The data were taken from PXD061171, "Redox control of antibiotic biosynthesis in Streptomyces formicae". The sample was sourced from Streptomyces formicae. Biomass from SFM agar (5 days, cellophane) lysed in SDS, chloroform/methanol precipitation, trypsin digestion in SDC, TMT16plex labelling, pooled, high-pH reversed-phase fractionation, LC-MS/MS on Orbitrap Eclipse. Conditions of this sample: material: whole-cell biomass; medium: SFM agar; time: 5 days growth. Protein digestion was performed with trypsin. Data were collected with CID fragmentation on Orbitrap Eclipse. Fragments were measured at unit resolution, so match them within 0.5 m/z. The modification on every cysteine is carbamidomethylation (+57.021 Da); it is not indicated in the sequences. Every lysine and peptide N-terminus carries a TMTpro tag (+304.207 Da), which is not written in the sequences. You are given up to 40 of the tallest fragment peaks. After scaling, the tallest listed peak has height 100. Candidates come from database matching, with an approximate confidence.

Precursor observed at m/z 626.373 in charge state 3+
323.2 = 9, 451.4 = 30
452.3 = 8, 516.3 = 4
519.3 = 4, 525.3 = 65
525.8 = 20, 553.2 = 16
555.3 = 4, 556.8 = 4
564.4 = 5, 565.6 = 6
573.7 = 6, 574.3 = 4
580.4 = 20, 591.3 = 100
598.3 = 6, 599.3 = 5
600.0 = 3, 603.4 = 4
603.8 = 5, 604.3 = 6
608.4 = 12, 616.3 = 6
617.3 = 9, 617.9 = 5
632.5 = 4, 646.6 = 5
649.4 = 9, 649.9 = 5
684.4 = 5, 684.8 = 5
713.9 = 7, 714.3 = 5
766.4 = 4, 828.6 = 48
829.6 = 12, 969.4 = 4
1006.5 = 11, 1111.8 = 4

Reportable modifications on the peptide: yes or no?
Negative.

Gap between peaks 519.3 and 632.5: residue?
They sit 113.2 apart, and that matches leucine or isoleucine (L/I) (residue mass 113.1).

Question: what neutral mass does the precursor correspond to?
1876.097 Da; that is (m/z − 1.00728) times 3.

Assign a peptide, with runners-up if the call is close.
ITLPVPEGWEK
Estimated confidence: confident

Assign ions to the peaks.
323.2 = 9 ?, 451.4 = 30 y1
452.3 = 8 y1 isotope, 516.3 = 4 ?
519.3 = 4 b2, 525.3 = 65 y6++
525.8 = 20 ?, 553.2 = 16 ?
555.3 = 4 ?, 556.8 = 4 ?
564.4 = 5 ?, 565.6 = 6 ?
573.7 = 6 ?, 574.3 = 4 ?
580.4 = 20 y2, 591.3 = 100 ?
598.3 = 6 ?, 599.3 = 5 ?
600.0 = 3 ?, 603.4 = 4 ?
603.8 = 5 ?, 604.3 = 6 ?
608.4 = 12 ?, 616.3 = 6 ?
617.3 = 9 ?, 617.9 = 5 ?
632.5 = 4 b3, 646.6 = 5 ?
649.4 = 9 b9++, 649.9 = 5 ?
684.4 = 5 ?, 684.8 = 5 ?
713.9 = 7 b10++, 714.3 = 5 ?
766.4 = 4 y3, 828.6 = 48 b5
829.6 = 12 b5 isotope, 969.4 = 4 ?
1006.5 = 11 ?, 1111.8 = 4 b8

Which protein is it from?
Putative membrane protein (KY5_1403c, A0A291Q3W9), residues 138 to 148.

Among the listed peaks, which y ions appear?
y1, y2, y3 and y6.

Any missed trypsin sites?
None present.